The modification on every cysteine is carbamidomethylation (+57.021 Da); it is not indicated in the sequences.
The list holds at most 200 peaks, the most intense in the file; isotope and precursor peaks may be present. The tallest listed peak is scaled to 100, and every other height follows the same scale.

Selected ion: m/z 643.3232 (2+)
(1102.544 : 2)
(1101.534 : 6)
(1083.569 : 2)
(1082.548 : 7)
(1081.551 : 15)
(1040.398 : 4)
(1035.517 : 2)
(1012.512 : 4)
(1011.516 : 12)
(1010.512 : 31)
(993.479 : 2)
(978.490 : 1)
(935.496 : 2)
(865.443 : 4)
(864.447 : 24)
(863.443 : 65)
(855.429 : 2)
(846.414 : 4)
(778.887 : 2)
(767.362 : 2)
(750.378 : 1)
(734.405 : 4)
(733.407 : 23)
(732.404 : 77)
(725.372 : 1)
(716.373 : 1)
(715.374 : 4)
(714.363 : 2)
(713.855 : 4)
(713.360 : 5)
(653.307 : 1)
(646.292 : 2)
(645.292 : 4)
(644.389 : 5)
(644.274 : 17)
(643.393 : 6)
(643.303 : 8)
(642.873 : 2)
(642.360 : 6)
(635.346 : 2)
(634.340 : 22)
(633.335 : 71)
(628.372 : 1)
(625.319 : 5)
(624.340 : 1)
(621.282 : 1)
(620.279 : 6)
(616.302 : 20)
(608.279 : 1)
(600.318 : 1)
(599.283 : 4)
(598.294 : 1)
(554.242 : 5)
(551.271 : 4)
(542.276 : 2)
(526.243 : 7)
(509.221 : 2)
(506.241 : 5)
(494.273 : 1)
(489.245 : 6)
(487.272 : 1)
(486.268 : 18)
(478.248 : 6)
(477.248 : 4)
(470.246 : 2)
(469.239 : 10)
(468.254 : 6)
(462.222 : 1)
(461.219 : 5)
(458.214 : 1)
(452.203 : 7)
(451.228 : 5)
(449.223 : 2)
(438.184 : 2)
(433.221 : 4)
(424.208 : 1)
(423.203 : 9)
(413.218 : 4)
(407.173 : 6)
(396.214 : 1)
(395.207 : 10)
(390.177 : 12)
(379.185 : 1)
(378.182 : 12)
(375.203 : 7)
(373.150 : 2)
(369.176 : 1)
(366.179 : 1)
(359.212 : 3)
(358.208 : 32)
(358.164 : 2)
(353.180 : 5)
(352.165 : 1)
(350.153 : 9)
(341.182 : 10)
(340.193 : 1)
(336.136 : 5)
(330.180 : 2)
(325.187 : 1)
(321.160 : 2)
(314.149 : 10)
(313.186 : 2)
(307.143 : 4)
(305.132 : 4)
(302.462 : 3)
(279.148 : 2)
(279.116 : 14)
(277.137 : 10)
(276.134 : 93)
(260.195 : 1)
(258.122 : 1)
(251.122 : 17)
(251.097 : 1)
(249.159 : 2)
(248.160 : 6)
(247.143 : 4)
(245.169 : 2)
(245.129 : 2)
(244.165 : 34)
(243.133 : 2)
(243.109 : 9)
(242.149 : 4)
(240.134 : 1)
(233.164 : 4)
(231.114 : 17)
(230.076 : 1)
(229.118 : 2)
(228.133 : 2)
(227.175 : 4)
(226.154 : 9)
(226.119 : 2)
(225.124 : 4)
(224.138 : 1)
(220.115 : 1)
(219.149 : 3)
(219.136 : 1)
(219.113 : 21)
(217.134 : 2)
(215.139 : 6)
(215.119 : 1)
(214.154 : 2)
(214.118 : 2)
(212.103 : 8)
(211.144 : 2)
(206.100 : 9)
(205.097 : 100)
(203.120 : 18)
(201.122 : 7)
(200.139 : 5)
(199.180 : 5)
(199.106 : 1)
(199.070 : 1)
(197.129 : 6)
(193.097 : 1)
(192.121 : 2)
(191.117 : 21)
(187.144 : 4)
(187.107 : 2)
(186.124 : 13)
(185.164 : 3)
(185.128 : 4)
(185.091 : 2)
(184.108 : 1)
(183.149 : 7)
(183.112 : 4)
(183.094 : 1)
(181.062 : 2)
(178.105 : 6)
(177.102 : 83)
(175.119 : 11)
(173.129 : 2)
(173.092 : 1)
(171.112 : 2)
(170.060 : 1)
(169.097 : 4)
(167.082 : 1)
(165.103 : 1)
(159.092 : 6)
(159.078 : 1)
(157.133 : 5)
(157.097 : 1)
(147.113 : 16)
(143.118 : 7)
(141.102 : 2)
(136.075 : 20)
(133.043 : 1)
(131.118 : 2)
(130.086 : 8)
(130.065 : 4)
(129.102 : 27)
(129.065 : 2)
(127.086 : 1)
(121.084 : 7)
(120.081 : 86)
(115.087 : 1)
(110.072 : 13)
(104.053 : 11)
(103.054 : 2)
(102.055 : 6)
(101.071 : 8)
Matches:
1) GFAFMVFQNPK - 99%
Modified residues: none
Molecular formula: C62H88N14O14S
Theoretical neutral mass: 1284.6325 Da
Share of listed intensity explained: 72%
Backbone bonds with an ion: 9 of 10
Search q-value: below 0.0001
Organism: Nasonia vitripennis
Measured neutral mass: 1284.632 Da
Order taken from the database: G1-F2
Fragment annotation: Imm-Q 101.071; Imm-M 104.053; Imm-F 120.081; Imm-F iso1 121.084; y1-H2O 129.102; y1-NH3 130.086; y1 147.113; a2 177.102; a2 iso1 178.105; int(NP-CO) 184.108; int(FA-CO) 191.117; int(FA-CO) iso1 192.121; int(MV-CO) 203.120; b2 205.097; b2 iso1 206.100; int(NP) 212.103; int(FA) 219.113; int(VF-CO) 219.149; int(FA) iso1 220.115; y2-H2O 226.154; int(MV) 231.114; int(QN) 243.109; y2 244.165; y2 iso1 245.169; int(VF) 247.143; int(FM-CO) 251.122; b3-H2O 258.122; b3 276.134; b3 iso1 277.137; int(FM) 279.116; y3-NH3 341.182; int(AFM) 350.153; y3 358.208; y3 iso1 359.212; int(FAF) 366.179; int(VFQ) 375.203; int(FMV) 378.182; int(FMV) iso1 379.185; int(FQN) 390.177; a4 395.207; a4 iso1 396.214; b4 423.203; b4 iso1 424.208; int(AFMV) 449.223; y4-H2O 468.254; y4-NH3 469.239; y4-NH3 iso1 470.246; y4 486.268; y4 iso1 487.272; int(VFQN) 489.245; int(MVFQ) 506.241; b5 554.242; a6 625.319; y5 633.335; y5 iso1 634.340; y5 iso2 635.346; b6 653.307; y6-NH3 715.374; y6-NH3 iso1 716.373; y6 732.404; y6 iso1 733.407; y6 iso2 734.405; y7-NH3 846.414; y7 863.443; y7 iso1 864.447; y7 iso2 865.443; y8-NH3 993.479; y8 1010.512; y8 iso1 1011.516; y8 iso2 1012.512; y9 1081.551; y9 iso1 1082.548

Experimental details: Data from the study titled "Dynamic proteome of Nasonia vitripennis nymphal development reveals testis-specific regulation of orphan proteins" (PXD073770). Species: Nasonia vitripennis. The sample was digested using trypsin. Recorded on Q Exactive HF.